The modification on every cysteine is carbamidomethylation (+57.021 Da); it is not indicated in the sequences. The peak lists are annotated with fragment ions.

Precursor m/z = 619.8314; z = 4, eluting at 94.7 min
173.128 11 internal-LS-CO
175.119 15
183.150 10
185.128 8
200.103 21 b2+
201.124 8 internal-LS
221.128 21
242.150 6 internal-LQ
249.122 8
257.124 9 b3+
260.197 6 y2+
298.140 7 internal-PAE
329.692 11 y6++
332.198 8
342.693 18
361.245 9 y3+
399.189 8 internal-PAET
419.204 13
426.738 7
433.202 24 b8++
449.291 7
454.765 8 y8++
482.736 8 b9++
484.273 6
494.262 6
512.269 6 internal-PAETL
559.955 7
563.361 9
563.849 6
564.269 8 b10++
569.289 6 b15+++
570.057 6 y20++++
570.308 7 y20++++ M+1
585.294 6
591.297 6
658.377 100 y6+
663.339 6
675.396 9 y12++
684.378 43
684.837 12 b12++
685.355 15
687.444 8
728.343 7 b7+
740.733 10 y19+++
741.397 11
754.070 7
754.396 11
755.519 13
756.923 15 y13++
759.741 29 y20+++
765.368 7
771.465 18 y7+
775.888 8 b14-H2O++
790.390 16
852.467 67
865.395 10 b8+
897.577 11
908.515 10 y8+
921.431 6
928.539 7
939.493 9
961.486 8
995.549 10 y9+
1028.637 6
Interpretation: [Carbamyl]-GVGPMKDHVYLQLSHLPAETLK (moderate)

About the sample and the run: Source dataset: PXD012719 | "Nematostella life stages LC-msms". In terms of species, the sample is from Nematostella vectensis. The digesting enzyme was trypsin. Mass spectrometer Q Exactive, fragmentation HCD.